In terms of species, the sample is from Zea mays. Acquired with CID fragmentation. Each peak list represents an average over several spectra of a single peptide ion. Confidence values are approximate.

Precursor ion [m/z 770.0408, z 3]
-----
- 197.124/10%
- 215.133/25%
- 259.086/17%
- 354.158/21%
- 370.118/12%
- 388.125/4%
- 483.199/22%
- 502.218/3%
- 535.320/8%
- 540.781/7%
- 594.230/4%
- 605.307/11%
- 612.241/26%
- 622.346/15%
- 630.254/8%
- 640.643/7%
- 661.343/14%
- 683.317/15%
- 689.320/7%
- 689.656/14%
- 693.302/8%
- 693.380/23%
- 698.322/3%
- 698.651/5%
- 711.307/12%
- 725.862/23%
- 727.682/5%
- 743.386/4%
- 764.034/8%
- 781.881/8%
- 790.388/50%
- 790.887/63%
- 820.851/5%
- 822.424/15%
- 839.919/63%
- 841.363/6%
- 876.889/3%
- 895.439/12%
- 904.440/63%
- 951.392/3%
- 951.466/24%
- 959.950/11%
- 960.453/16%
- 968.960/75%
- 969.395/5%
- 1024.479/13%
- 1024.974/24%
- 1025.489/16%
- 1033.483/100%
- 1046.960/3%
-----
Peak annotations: 215.13 [a2] | 259.09 [int. EE] | 354.16 [b3-H2O] | 370.12 [int. EEE-H2O] | 388.13 [int. EEE] | 483.20 [b4-H2O] | 535.32 [y4] | 612.24 [b5-H2O] | 622.35 [y5] | 630.25 [b5] | 661.34 [y11++] | 689.32 [y17+++] | 689.66 [y17+++ M+1] | 693.38 [y6] | 711.31 [b6-H2O] | 725.86 [y12++] | 764.03 [p-H2O+++] | 781.88 [y13-NH3++] | 790.39 [y13++] | 790.89 [y13++ M+1] | 822.42 [y7] | 839.92 [y14++] | 895.44 [y15-H2O++] | 904.44 [y15++] | 951.47 [y8] | 959.95 [y16-H2O++] | 960.45 [y16-NH3++] | 968.96 [y16++] | 969.40 [b8-H2O] | 1024.48 [y17-H2O++] | 1024.97 [y17-NH3++] | 1025.49 [y17-NH3++ M+1] | 1033.48 [y17++]
Proposed sequence: EIEEEVEELEKEEASLFQK - very strong, 99%
Theoretical neutral mass: 2307.1006 Da; Order not fixed by the main ion series: E1-I2, L9-K11, L16-K19